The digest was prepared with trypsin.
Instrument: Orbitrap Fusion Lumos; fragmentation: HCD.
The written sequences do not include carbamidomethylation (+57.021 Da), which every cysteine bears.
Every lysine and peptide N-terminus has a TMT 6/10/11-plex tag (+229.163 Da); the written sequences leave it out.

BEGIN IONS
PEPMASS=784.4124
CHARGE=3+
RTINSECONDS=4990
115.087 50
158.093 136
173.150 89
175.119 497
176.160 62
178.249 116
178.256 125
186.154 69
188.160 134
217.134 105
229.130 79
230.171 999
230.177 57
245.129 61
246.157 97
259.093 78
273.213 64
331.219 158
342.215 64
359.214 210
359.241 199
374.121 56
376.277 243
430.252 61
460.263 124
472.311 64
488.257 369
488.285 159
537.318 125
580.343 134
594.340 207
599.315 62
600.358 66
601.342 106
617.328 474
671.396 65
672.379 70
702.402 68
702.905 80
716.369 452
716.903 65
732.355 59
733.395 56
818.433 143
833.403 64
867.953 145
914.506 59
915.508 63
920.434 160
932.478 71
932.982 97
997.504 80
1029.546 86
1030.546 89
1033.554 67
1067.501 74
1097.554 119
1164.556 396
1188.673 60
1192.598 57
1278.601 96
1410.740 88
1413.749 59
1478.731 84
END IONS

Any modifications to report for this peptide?
No.

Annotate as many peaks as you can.
175.119 -> y1 +R | 246.157 -> y2 +A | 359.241 -> y3 +L | 488.285 -> y4 +E | 617.328 -> y5 +E | 732.355 -> y6 +D | 833.403 -> y7 +T | 920.434 -> y8 +S | 1067.501 -> y9 +F | 1164.556 -> y10 +P | 1278.601 -> y11 +N | 818.433 -> y12++ +K | 359.214 -> b1 +E | 488.257 -> b2 +E | 601.342 -> b3 +I | 716.369 -> b4 +D | 537.318 -> b5++ +K | 594.340 -> b6++ +N | 867.953 -> b11++ | 932.478 -> b12++ +E | 158.093 -> y1-NH3 | 229.130 -> y2-NH3 | 342.215 -> y3-NH3 | 599.315 -> y5-H2O | 331.219 -> a1 | 460.263 -> a2 | 217.134 -> int PF-CO | 245.129 -> int PF | 259.093 -> int EE | 374.121 -> int DEE | 472.311 -> int KN | 230.171 -> intact tag | 932.982 -> b12++ iso1

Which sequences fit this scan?
EEIDKNPFSTDEELAR
Confidence: 99%